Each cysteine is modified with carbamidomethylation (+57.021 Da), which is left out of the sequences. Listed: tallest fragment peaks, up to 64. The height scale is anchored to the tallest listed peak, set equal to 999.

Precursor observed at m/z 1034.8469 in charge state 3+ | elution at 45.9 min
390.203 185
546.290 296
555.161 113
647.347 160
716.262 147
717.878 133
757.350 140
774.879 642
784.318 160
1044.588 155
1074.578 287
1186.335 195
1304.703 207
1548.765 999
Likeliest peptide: LAFSEVLSSDTVFSAPM(ox)TETNSLLGVDQK, uncertain
Measured neutral mass: 3101.519 Da
Matched peaks:
390.203 185 y3
546.290 296 y5
555.161 113 ?
647.347 160 b6
716.262 147 ?
717.878 133 ?
757.350 140 ?
774.879 642 y14^2
784.318 160 ?
1044.588 155 ?
1074.578 287 y10
1186.335 195 ?
1304.703 207 ?
1548.765 999 y14

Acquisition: The sample was obtained from Arabidopsis thaliana. Conditions of this sample: strain: Col-0; time: 2.5 weeks growth; medium: soil, 16 hour photoperiod. Proteins were proteolysed with trypsin. Source instrument: Q Exactive.